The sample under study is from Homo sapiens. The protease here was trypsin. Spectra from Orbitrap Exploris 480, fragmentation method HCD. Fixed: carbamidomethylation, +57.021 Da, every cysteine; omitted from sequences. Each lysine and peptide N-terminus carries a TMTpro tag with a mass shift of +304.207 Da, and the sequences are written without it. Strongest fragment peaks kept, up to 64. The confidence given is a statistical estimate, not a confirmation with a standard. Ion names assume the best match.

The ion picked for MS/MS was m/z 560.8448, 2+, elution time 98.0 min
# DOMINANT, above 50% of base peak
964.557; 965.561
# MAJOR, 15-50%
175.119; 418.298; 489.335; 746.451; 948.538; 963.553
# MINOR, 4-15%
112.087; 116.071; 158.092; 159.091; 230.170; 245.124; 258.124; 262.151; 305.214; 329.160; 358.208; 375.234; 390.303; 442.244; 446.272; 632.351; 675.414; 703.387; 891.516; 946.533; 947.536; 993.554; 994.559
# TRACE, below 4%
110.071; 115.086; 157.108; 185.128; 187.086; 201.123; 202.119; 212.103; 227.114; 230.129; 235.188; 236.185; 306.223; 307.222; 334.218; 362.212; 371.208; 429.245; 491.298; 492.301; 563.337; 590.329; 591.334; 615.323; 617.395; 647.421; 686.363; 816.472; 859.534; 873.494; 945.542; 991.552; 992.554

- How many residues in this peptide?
  It contains 7 residues.

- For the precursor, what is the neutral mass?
  1119.675 Da. Working: subtract the proton mass 1.00728 from the m/z, then multiply by 2.

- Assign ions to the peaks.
  175.119 (y1) | 262.151 (y2) | 375.234 (y3) | 446.272 (y4) | 632.351 (y5) | 703.387 (y6) | 418.298 (b1) | 489.335 (b2) | 675.414 (b3) | 746.451 (b4) | 859.534 (b5) | 157.108 (y1-18) | 158.092 (y1-17) | 245.124 (y2-17) | 358.208 (y3-17) | 429.245 (y4-17) | 615.323 (y5-17) | 686.363 (y6-17) | 390.303 (a1) | 647.421 (a3) | 329.160 (int(AWA)) | 371.208 (int(WAL)) | 442.244 (int(AWAL)) | 112.087 (imm. R-17) | 159.091 (imm. W) | 305.214 (cleaved tag)

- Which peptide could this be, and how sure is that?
  IAWALSR
Estimated confidence: 0.99

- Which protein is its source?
  Lactoylglutathione lyase (GLO1, Q04760), residues 89 to 95.